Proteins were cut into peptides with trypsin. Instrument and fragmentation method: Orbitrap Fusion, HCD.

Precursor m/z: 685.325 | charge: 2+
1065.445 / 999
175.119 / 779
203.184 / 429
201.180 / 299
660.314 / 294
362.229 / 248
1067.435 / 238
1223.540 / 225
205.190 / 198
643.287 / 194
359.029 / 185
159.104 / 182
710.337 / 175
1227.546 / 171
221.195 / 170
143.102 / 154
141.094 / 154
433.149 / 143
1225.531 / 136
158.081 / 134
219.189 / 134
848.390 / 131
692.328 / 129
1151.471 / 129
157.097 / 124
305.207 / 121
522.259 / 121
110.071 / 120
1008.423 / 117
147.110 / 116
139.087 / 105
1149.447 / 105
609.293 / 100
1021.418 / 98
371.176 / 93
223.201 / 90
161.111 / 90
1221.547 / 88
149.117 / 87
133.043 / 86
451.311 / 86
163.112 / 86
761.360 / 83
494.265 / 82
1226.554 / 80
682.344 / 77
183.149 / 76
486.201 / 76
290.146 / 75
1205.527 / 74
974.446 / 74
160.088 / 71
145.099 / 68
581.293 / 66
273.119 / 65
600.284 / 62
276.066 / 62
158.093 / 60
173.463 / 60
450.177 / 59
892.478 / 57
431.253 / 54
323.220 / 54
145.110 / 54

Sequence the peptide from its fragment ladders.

Precursor m/z 685.325, charge 2+, neutral mass 1368.635 Da.

y ladder from the C-terminus, baseline water + proton = 19.018:
y1 175.119: +156.101 = R
y2 290.146: +115.027 = D
y3 450.177: +160.031 = C(+57.02)
y5 660.314: +210.137 = a gap (could be L/I + P, in either order)
y6 761.360: +101.046 = T
y7 848.390: +87.030 = S
y8 1008.423: +160.033 = C(+57.02)
Intact peptide (MH+) less the final y ion: 361.22 = G with the terminal +304.21

b series from the N-terminal end, starting value H+ (1.007):
b1 362.229: +361.222 = G with the terminal +304.21
b2 522.259: +160.030 = C(+57.02)
b3 609.293: +87.034 = S
b4 710.337: +101.044 = T

Together the steps give [+304.2054]-GC[+57.0215]ST<210.137>C[+57.0215]DR, with each open stretch written as its mass.

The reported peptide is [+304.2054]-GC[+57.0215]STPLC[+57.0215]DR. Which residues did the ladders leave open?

PL accounts for the 210.137 gap (calc. 210.137).
Peptide mass: 1368.643 Da (calculated).

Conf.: firm, 99%
Matched peaks:
ion	m/z
y1	175.119
y2	290.146
y3	450.177
y5	660.314
y6	761.360
y7	848.390
y8	1008.423
b1	362.229
b2	522.259
b3	609.293
b4	710.337
y1-NH3	158.093
y2-NH3	273.119
y3-NH3	433.149
y5-NH3	643.287
b4-H2O	692.328
a2	494.265
a3	581.293
a4	682.344
internal PLC[+57.0215]	371.176
internal PLC[+57.0215]D	486.201
immonium C(cam)	133.043